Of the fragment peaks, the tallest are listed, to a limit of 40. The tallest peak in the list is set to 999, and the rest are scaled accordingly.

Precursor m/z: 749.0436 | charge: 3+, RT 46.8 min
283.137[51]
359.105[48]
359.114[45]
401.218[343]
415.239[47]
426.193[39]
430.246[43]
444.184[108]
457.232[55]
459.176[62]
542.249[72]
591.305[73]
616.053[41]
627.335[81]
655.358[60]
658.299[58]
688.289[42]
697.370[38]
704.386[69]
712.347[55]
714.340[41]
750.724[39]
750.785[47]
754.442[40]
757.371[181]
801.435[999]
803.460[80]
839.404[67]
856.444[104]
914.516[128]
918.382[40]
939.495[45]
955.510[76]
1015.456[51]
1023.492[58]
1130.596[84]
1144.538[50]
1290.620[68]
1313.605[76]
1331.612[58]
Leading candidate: NSVIDEVVVC[+57.0215]DTIPLSDEIK
Certainty: highly likely
Could also be: none
Modified residues: carbamidomethylation on C10
Molecular formula: C96H161N23O36S
Theoretical neutral mass: 2244.1195 Da
Precursor mass error: -4.7 ppm
Share of listed intensity explained: 68%
Bond coverage: 9 of 19
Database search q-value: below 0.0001
Taxon: Escherichia coli
Peaks accounted for: b3-H2O = 283.14, y7++ = 401.22, internal-VIDE = 457.23, internal-PLSDE = 542.25, y5 = 591.31, b6 = 658.30, y6 = 704.39, b7 = 757.37, y7 = 801.44, b8-NH3 = 839.40, b8 = 856.44, y8 = 914.52, b9 = 955.51, y10 = 1130.60, y11 = 1290.62, b12-H2O = 1313.61, b12 = 1331.61

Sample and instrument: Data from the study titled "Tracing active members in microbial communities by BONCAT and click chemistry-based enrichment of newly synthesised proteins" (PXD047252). The study covers Saccharomyces cerevisiae and Escherichia coli str. K-12 substr. W3110. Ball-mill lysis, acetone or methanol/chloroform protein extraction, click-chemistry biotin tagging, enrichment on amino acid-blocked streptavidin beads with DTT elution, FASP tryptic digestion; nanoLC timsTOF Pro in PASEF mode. Conditions of this sample: extract: newly synthesised protein eluate (amino acid-blocked streptavidin beads). Peptides were generated by digestion with trypsin. Spectra from Bruker Daltonics timsTOF series.